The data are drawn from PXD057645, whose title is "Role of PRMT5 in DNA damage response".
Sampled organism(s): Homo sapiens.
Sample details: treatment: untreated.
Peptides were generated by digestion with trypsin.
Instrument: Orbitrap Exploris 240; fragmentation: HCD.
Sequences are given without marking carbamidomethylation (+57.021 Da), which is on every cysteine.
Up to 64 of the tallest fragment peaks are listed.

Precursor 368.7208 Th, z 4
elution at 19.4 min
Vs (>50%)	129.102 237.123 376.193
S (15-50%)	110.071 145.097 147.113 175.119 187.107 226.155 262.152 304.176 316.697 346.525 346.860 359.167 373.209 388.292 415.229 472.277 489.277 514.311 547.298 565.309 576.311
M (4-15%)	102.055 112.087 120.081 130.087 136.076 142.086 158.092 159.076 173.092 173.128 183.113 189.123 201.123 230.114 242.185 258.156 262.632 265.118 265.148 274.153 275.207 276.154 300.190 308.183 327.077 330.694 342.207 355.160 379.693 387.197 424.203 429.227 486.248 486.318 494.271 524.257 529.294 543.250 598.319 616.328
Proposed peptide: SKREQEVNILKK, fairly high, 90%
PTMs: none | Calculated mass: 1470.8518 Da | Bond coverage: 6 of 11 | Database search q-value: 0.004 | Protein's organism: Homo sapiens | Observed mass: 1470.854 Da | Stretches of unproven order: S1-E6
Peak labels: 147.113 (y1+), 275.207 (y2+), 388.292 (y3+), 379.693 (b6++), 429.227 (b7++), 486.248 (b8++), 129.102 (y1-H2O+), 130.087 (y1-NH3+), 102.055 (imm. E), 112.087 (imm. R-NH3)